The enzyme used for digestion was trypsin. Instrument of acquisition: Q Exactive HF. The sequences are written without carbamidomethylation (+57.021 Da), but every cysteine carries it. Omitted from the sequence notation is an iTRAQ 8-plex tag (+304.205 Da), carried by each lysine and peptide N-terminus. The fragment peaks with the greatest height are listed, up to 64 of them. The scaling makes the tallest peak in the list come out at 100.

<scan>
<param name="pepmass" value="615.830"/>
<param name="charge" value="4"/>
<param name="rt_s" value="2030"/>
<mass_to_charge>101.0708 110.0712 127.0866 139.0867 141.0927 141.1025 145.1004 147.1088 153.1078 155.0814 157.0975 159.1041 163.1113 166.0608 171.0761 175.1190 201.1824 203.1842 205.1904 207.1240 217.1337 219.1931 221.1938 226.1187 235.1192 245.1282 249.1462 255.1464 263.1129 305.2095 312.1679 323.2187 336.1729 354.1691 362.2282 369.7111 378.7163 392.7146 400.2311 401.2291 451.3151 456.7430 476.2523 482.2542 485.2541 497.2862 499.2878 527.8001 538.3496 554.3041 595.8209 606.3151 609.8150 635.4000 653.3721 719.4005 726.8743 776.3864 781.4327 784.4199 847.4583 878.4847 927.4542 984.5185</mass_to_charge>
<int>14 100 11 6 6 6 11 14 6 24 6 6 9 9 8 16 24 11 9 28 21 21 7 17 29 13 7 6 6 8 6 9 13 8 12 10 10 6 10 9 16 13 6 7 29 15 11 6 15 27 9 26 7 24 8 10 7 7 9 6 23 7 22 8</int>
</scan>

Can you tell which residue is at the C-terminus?
It is lysine (K).

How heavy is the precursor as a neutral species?
2459.291 Da, where the mass equals 4 times (m/z − 1.00728).

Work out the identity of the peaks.
imm(Q)	101.07
imm(H)	110.07
tag ion	305.21
y1	451.32
y2	538.35
b2	606.32
b7^2	609.82
y3	635.40
b3	719.40
b9^2	726.87
b4	847.46
b5	984.52

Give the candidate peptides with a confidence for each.
WDLQHPHPHPFEPSK - 99%

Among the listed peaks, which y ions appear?
y1, y2 and y3.

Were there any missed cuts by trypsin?
No missed cleavages.